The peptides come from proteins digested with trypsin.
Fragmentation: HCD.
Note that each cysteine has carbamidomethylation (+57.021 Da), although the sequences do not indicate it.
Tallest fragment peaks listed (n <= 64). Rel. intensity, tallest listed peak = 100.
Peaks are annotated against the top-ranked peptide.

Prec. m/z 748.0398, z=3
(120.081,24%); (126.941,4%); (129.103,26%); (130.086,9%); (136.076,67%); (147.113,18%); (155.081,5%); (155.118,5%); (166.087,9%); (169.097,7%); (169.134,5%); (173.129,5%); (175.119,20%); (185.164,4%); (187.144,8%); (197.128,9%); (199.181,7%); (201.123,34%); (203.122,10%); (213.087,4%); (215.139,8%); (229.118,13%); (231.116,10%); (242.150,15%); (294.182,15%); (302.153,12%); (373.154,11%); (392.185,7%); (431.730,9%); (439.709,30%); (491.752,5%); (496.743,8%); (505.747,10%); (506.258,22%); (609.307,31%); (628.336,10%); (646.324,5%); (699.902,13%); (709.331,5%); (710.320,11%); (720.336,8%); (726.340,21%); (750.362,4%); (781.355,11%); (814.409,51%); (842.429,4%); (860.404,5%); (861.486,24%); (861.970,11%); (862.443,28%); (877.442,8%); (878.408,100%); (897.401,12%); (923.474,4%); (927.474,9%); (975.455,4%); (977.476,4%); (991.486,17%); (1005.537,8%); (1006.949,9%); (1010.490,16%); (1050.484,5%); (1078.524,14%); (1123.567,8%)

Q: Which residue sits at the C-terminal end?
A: K (lysine).

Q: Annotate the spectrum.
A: y(8) (878.41), imm(Y) (136.08), y(8)-CH4SO (814.41), int. SI (201.12), y(8)++ (439.71), y(1)-H2O (129.10), imm(F) (120.08), y(4) (506.26), y(1) (147.11), y(9) (991.49), b(8) (1010.49), y(2) (294.18), int. LQ (242.15), b(7) (897.40), y(6) (710.32), int. PAGM(ox) (373.15), y(7) (781.36), b(8)++ (505.75), b(2)-CH4SO (197.13), y(1)-NH3 (130.09), b(9) (1123.57), b(8)-H2O++ (496.74), int. PA (169.10), y(3)-NH3 (392.19), int. SI-CO (173.13), y(8)-H2O (860.40), y(6)-CH4SO (646.32), int. PD (213.09)

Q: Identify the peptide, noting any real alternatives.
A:
1. IM(ox)KEEYSILQLPAGM(ox)PDFK - 99%

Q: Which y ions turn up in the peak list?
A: y1, y2, y4, y6, y7, y8 and y9.

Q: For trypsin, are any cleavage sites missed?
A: Cleavage was missed after K3, for a total of 1.